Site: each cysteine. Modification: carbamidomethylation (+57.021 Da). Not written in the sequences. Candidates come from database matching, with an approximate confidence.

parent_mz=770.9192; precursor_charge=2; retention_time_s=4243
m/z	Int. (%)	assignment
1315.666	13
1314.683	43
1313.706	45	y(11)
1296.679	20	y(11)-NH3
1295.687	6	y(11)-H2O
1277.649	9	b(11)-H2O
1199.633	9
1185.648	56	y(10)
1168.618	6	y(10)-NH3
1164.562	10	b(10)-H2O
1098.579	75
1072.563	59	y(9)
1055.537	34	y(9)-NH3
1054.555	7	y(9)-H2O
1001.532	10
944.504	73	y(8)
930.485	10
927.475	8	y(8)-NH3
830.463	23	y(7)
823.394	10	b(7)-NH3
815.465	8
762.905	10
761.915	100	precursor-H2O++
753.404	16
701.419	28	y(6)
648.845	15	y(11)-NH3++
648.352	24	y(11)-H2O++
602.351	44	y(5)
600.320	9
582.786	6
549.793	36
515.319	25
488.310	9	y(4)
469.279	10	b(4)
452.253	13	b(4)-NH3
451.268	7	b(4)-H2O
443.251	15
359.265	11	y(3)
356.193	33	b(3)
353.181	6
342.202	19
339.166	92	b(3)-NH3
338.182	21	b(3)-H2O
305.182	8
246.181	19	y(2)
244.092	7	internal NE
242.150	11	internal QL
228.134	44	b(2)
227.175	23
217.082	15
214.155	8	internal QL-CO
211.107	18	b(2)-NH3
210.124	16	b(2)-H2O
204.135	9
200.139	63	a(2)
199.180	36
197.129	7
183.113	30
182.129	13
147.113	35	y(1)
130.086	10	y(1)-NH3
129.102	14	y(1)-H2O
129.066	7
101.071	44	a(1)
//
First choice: QVQLQNEVNELVK (0.99)
Modified residues: none
Calculated mass: 1539.8257 Da
Share of listed intensity explained: 70%
Bond coverage: 11 of 12
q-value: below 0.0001
Precursor neutral mass: 1539.824 Da
Further peaks fit a co-eluting peptide: LLDTPADNVSPLTGK, charge 2, m/z 770.92; its peaks: y(2) 204.135, b(2) 227.175, y(3) 305.182, b(3) 342.202, b(4) 443.251, y(5) 515.319, y(8) 815.465, y(9) 930.485, y(10) 1001.532, y(11) 1098.579, y(12) 1199.633

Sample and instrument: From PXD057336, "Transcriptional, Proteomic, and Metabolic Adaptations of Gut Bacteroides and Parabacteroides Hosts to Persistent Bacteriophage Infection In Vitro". Proteins were cut into peptides with trypsin. MS/MS on Orbitrap Exploris 480, fragmentation by HCD.